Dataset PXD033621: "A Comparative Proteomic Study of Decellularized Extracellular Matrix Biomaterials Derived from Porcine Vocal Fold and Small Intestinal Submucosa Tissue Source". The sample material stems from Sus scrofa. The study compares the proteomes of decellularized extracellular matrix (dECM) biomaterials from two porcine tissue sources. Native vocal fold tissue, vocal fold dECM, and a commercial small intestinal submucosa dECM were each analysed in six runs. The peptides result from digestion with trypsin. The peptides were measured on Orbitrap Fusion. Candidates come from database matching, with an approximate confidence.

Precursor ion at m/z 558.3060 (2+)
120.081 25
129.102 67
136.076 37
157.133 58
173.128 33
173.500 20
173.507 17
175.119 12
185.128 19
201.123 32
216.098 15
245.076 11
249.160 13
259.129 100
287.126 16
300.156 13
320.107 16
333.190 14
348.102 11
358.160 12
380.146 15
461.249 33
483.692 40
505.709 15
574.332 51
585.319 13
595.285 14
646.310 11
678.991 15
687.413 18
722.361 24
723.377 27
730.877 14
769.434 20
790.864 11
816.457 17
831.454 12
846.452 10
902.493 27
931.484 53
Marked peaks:
m/z 175.12: y1 +R
m/z 333.19: y3 +AS
m/z 461.25: y4 +Q
m/z 574.33: y5 +L
m/z 687.41: y6 +L
m/z 816.46: y7 +E
m/z 931.48: y8 +D
m/z 185.13: b2 +AL
m/z 300.16: b3 +D
m/z 157.13: a2
m/z 358.16: int LDE
Likeliest peptide: ALDELLQASR
Certainty: secure
Alternative assignments: -
Calculated monoisotopic mass: 1114.5982 Da
Share of listed intensity explained: 30%
Bond coverage: 7 of 9
Protein match: Pentraxin-related protein PTX3 (PTX3, A0A8D0NSX3)
Precursor neutral mass: 1114.597 Da
Order not shown by the fragments: A1-L2, A8-S9